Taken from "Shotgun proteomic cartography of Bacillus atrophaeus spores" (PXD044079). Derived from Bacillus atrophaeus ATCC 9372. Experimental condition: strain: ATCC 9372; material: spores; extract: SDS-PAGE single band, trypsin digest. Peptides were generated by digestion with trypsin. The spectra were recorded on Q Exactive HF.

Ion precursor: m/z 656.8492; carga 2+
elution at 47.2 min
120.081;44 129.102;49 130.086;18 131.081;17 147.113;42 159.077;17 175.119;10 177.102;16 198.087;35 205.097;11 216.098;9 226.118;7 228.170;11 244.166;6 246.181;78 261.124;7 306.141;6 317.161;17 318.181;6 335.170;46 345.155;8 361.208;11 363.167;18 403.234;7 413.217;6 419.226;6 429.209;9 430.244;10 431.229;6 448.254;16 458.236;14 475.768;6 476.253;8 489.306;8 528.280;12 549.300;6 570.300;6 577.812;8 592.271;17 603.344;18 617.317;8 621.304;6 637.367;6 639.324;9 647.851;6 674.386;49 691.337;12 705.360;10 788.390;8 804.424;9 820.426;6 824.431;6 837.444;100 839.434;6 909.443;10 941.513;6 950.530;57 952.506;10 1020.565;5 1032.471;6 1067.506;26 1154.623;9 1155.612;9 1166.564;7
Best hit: GTGFLYANKDVK (prob. 0.99)
Mods: none
Elemental formula: C60H93N15O18
Theoretical neutral mass: 1311.6823 Da
Matched intensity: 78%
Cleavages seen: 10 of 11
Order taken from the database: G1-T2
Labelled peaks:
120.081;44(imm(F)) 129.102;49(y1-H2O) 130.086;18(y1-NH3) 131.081;17(a2) 147.113;42(y1) 159.077;17(b2) 175.119;10(n/a) 177.102;16(internal-GF-CO) 198.087;35(b3-H2O) 205.097;11(internal-GF) 216.098;9(b3) 226.118;7(n/a) 228.170;11(y2-H2O) 244.166;6(n/a) 246.181;78(y2) 261.124;7(n/a) 306.141;6(n/a) 317.161;17(n/a) 318.181;6(internal-GFL) 335.170;46(a4) 345.155;8(b4-H2O) 361.208;11(y3) 363.167;18(b4) 403.234;7(n/a) 413.217;6(n/a) 419.226;6(y7 2+) 429.209;9(internal-ANKD) 430.244;10(n/a) 431.229;6(n/a) 448.254;16(a5) 458.236;14(b5-H2O) 475.768;6(y8 2+) 476.253;8(b5) 489.306;8(y4) 528.280;12(n/a) 549.300;6(y9 2+) 570.300;6(n/a) 577.812;8(y10 2+) 592.271;17(n/a) 603.344;18(y5) 617.317;8(n/a) 621.304;6(b6-H2O) 637.367;6(n/a) 639.324;9(b6) 647.851;6(parent-H2O 2+) 674.386;49(y6) 691.337;12(n/a) 705.360;10(n/a) 788.390;8(n/a) 804.424;9(n/a) 820.426;6(y7-NH3) 824.431;6(n/a) 837.444;100(y7) 839.434;6(n/a) 909.443;10(n/a) 941.513;6(n/a) 950.530;57(y8) 952.506;10(n/a) 1020.565;5(n/a) 1032.471;6(n/a) 1067.506;26(b10) 1154.623;9(y10) 1155.612;9(n/a) 1166.564;7(b11)